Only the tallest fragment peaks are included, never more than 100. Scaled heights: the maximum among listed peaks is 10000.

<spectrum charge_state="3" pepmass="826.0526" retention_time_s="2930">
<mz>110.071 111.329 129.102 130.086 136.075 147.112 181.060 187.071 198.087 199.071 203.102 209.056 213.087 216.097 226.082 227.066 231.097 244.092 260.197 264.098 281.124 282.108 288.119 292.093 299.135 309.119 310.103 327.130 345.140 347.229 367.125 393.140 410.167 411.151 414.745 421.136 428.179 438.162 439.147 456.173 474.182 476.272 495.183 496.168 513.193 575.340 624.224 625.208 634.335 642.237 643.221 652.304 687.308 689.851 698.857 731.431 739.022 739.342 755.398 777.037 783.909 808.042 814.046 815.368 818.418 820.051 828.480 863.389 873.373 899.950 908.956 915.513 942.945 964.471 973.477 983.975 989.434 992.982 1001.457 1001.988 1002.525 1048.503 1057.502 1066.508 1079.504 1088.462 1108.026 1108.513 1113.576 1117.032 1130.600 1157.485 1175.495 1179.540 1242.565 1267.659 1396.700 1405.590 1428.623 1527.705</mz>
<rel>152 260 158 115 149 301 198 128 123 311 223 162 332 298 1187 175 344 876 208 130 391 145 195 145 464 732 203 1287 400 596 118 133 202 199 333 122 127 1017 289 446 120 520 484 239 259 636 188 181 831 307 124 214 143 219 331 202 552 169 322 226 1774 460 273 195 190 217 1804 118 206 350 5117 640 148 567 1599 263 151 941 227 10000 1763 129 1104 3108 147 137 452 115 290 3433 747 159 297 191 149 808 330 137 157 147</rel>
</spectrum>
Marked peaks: 147.112 is y(1), 260.197 is y(2), 347.229 is y(3), 476.272 is y(4), 575.340 is y(5), 731.431 is y(7), 828.480 is y(8), 414.745 is y(8)++, 915.513 is y(9), 1130.600 is y(11), 1267.659 is y(12), 634.335 is y(12)++, 1396.700 is y(13), 698.857 is y(13)++, 755.398 is y(14)++, 783.909 is y(15)++, 908.956 is y(17)++, 973.477 is y(18)++, 1001.988 is y(19)++, 1066.508 is y(20)++, 1117.032 is y(21)++, 244.092 is b(2), 345.140 is b(3), 474.182 is b(4), 873.373 is b(16)++, 129.102 is y(1)-H2O, 130.086 is y(1)-NH3, 1113.576 is y(11)-NH3, 689.851 is y(13)-H2O++, 818.418 is y(16)-H2O++, 899.950 is y(17)-H2O++, 964.471 is y(18)-H2O++, 992.982 is y(19)-H2O++, 1057.502 is y(20)-H2O++, 1108.026 is y(21)-H2O++, 1108.513 is y(21)-NH3++, 226.082 is b(2)-H2O, 227.066 is b(2)-NH3, 327.130 is b(3)-H2O, 456.173 is b(4)-H2O, 513.193 is b(5)-H2O, 642.237 is b(6)-H2O, 643.221 is b(6)-NH3, 216.097 is a(2), 820.051 is precursor-H2O+++, 187.071 is int EG, 203.102 is int TE-CO, 213.087 is int TE-H2O, 231.097 is int TE, 288.119 is int TEG, 110.071 is imm H, 136.075 is imm Y
Sequences that fit:
1) ENTEGEYSGLEHQSSPGVVESLK (99%)
Modifications: none
Theoretical neutral mass: 2475.1401 Da
Precursor error: -1.7 ppm
Intensity explained: 78%
Bond coverage: 18 of 22
Precursor neutral mass: 2475.136 Da

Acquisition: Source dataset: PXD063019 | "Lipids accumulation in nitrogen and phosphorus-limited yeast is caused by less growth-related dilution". Species in the dataset: Yarrowia lipolytica and Rhodotorula toruloides. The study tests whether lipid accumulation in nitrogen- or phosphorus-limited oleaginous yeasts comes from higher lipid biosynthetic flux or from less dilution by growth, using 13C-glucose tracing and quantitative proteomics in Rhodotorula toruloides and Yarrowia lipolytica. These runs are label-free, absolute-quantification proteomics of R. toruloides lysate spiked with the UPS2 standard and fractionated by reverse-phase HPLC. Proteins were subjected to digestion with trypsin. Fragmentation method: HCD.